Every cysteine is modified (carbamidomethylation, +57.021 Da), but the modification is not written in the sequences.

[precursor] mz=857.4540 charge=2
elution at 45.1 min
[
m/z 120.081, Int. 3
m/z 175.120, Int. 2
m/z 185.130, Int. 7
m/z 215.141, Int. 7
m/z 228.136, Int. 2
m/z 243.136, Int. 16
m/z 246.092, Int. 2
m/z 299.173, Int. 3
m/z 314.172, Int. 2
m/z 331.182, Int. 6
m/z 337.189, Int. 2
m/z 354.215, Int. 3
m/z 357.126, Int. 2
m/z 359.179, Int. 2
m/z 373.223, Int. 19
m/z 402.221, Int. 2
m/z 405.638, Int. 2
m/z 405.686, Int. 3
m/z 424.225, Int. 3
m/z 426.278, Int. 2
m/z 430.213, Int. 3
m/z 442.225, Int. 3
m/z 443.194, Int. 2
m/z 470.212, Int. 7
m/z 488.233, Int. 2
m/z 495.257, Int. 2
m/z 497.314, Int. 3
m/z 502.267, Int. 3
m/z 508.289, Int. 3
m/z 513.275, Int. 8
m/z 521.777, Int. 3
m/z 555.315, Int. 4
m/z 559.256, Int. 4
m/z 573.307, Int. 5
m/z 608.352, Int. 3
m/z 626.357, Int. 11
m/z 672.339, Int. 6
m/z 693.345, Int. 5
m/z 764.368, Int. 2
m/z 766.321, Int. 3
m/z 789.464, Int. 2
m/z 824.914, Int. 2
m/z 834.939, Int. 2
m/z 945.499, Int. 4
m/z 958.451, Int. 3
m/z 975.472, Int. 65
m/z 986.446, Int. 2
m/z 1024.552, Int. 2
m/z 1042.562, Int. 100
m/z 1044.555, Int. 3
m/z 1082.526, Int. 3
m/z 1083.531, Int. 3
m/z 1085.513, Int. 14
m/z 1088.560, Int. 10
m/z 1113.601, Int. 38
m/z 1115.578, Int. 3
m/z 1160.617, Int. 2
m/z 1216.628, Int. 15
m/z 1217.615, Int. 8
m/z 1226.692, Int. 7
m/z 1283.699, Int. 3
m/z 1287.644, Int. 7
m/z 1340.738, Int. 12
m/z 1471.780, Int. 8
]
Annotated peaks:
175.120	y1 +R
373.223	y3 +PT
502.267	y4 +E
945.499	y8
1042.562	y9 +P
521.777	y9(2+)
1113.601	y10 +A
1226.692	y11 +L
1283.699	y12 +G
1340.738	y13 +G
1471.780	y14 +M
243.136	b2 +LE
672.339	b7
1024.552	y9-18
513.275	y9-17(2+)
470.212	b5-18
1082.526	b11-17
215.141	a2
185.130	int. LA
228.136	int. GGL
246.092	int. MGG
299.173	int. GGLA
359.179	int. MGGL
1083.531	b11-17 isotope
Possible sequences: {"LEMGGLAPTQTLEPTR": "high, 99%"}
Mods: none
Elemental formula: C73H124N20O25S
Explained intensity: 54%

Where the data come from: The sample material stems from Homo sapiens. Precursor fragmentation: HCD.